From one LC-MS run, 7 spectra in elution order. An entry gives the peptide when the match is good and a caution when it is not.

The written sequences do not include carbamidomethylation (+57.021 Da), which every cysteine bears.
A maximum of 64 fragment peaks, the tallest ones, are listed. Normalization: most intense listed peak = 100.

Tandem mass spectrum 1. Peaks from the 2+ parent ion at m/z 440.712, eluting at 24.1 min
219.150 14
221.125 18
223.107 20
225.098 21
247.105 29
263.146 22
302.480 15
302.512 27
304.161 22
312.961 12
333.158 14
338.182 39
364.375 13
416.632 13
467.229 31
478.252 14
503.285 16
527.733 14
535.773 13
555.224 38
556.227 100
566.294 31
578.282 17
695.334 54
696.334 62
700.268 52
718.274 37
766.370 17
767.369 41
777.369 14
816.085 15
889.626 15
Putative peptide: NAEVEYR
P(correct): 99%
Bond coverage: 5 of 6
Order not fixed by the main ion series: Y6-R7
Fragment ions: 338.182 is y2, 467.229 is y3, 566.294 is y4, 695.334 is y5, 766.370 is y6

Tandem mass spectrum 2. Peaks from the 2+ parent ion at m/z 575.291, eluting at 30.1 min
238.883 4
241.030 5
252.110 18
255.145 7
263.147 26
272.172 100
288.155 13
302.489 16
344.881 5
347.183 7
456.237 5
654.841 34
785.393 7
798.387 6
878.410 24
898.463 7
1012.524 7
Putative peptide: HNLGGNLGDPR
P(correct): 90%
Bond coverage: 4 of 10
Order not fixed by the main ion series: G4-D9, P10-R11
Fragment ions: 252.110 is b2, 255.145 is y2-NH3, 272.172 is y2, 347.183 is b3-H2O, 785.393 is y8, 878.410 is b9, 898.463 is y9, 1012.524 is y10

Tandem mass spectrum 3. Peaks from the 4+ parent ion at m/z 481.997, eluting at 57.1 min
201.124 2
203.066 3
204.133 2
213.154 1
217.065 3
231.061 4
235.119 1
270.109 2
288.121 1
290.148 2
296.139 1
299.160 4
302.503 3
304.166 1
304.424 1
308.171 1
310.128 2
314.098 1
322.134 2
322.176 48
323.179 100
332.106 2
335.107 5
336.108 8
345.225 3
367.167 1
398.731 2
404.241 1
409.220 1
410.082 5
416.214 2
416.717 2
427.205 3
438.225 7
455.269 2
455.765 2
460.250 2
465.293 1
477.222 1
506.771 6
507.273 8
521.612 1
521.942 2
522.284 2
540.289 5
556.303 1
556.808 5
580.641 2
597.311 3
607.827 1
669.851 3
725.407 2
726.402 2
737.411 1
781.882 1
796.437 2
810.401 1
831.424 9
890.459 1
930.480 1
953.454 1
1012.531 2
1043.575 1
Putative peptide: DAGTELTGHLVPHHDGLR
P(correct): 90%
Bond coverage: 8 of 17
Order not fixed by the main ion series: D1-E5, T7-H9, P12-H13, G16-R18
Fragment ions: 290.148 is y5-H2O^2, 299.160 is y5^2, 345.225 is y3, 416.214 is y7^2, 460.250 is y4, 522.284 is y9^2, 597.311 is y5, 669.851 is y12^2, 726.402 is y13^2, 781.882 is b15-H2O^2, 831.424 is y7, 930.480 is y8, 1043.575 is y9

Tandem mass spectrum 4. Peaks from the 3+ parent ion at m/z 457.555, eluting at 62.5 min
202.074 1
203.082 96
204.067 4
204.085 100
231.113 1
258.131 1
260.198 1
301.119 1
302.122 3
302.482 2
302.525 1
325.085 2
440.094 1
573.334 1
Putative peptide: FDEVTAEAM[+15.9949]TLK
P(correct): 60%
Fragment ions: 260.198 is y2

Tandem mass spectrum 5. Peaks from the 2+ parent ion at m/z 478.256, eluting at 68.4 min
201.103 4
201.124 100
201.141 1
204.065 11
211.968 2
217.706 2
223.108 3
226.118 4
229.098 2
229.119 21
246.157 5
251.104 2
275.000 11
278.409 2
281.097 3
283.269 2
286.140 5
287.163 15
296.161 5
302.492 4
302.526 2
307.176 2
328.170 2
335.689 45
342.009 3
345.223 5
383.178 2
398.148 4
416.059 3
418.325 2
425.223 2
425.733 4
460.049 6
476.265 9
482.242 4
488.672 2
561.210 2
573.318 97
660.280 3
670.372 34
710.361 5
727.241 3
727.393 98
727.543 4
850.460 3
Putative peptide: DLGPPMVAR
P(correct): 99%
Bond coverage: 6 of 8
Order not fixed by the main ion series: D1-L2, A8-R9
Fragment ions: 201.124 is a2, 229.119 is b2, 246.157 is y2, 286.140 is b3, 287.163 is y5^2, 328.170 is internal-PMV, 335.689 is y6^2, 345.223 is y3, 383.178 is internal-GPPM, 425.223 is internal-PPMV, 476.265 is y4, 573.318 is y5, 670.372 is y6, 710.361 is b7, 727.393 is y7

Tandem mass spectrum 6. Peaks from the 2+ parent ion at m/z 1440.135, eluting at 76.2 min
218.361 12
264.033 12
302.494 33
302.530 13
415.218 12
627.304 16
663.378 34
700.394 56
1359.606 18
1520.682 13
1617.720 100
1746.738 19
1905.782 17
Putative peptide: TALETESQDSAEPSGSEEESDPVSLER
P(correct): 60%
Fragment ions: 415.218 is b4, 627.304 is b6-H2O, 700.394 is y6, 1359.606 is b13, 1520.682 is y14, 1617.720 is y15, 1746.738 is y16

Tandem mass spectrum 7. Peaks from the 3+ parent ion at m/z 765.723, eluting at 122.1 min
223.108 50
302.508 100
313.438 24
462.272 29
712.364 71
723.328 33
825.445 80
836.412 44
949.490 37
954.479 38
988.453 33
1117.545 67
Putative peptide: EPLDPNGIITQYEISYSSIR
P(correct): 90%
Bond coverage: 8 of 19
Order not fixed by the main ion series: E1-G7, T10-Q11, S15-Y16, S17-R20
Fragment ions: 462.272 is y4, 712.364 is y6, 723.328 is b7, 825.445 is y7, 836.412 is b8, 949.490 is b9, 954.479 is y8, 1117.545 is y9

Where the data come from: Species of origin: Homo sapiens. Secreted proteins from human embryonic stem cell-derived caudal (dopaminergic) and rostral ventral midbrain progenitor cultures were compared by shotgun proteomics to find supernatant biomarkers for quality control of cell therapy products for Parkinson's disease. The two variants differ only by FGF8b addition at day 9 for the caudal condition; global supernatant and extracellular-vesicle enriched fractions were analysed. Digestion of the proteins employed trypsin. Fragmentation technique: HCD.